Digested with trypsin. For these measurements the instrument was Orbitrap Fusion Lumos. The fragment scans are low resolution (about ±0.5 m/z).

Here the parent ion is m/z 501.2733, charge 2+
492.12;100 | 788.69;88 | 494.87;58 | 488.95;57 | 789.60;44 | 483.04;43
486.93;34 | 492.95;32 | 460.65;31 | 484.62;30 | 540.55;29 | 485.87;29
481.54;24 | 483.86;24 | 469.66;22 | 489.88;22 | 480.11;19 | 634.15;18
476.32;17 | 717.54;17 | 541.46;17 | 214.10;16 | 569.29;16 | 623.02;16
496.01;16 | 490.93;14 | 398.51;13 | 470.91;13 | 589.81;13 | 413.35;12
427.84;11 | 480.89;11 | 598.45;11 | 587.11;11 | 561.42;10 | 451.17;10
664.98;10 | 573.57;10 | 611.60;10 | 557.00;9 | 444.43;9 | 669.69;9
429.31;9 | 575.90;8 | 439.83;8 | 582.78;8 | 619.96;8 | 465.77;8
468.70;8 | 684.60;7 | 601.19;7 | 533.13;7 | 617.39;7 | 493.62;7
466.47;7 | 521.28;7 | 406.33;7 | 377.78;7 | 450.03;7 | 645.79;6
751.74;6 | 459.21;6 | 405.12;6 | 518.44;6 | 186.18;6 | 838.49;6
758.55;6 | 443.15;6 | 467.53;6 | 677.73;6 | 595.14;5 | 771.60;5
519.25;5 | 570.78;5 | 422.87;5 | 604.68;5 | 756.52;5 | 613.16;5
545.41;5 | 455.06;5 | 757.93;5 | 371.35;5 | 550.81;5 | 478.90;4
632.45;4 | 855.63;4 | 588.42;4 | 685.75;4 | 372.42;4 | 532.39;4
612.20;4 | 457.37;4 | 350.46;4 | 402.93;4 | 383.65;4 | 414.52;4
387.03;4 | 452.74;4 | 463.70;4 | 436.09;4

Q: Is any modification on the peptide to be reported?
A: Negative.

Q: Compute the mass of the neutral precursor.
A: Result 1000.532 Da; calc: (m/z − 1.00728) × 2.

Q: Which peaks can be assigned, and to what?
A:
518.44 y5
717.54 y7
788.69 y8
444.43 y9++
214.10 b2
413.35 b4
484.62 b5
598.45 b6
756.52 b8
855.63 b9
466.47 b5-H2O
838.49 b9-NH3
186.18 a2
492.12 parent-H2O++
414.52 b4 iso1
789.60 y8 iso1

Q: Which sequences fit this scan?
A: NVAQANASVK (0.99)